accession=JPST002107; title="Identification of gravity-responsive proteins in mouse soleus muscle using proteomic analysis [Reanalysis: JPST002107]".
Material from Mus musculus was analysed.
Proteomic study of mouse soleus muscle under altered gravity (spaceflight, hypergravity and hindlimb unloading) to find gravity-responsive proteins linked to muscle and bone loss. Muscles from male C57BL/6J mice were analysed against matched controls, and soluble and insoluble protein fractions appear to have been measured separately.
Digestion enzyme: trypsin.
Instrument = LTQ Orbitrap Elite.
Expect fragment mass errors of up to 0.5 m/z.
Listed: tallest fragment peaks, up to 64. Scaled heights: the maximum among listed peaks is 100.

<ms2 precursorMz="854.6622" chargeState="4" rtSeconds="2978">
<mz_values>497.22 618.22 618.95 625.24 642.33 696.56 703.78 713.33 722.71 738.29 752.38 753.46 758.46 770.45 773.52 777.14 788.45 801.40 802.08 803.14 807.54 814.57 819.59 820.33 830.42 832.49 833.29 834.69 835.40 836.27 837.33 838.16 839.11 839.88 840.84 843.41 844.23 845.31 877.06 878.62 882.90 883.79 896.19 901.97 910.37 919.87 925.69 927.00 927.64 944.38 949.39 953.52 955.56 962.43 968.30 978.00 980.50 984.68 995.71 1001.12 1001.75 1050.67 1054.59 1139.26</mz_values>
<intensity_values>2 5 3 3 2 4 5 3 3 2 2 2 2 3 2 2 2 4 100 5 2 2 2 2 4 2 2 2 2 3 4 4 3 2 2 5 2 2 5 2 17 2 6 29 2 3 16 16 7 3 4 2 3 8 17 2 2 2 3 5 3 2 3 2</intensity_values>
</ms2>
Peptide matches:
#1 GNDGAVGAAGPP[Oxidation]GP[Oxidation]TGPTGPP[Oxidation]GFP[Oxidation]GAVGAKGEAGPQGAR (doubtful)
#2 GNDGAVGAAGPP[Oxidation]GPTGP[Oxidation]TGPP[Oxidation]GFP[Oxidation]GAVGAKGEAGPQGAR (doubtful)
#3 GNDGAVGAAGP[Oxidation]P[Oxidation]GPTGPTGPP[Oxidation]GFP[Oxidation]GAVGAKGEAGPQGAR (doubtful)
The site of the modification is ambiguous.
Precursor neutral mass: 3414.620 Da
Annotation (top candidate):
b8	642.33
b9	713.33
b10	770.45
y29+++	882.90
y30+++	901.97
y31+++	925.69
y20++	927.00
y21++	955.56
y33+++	968.30
y23++	1054.59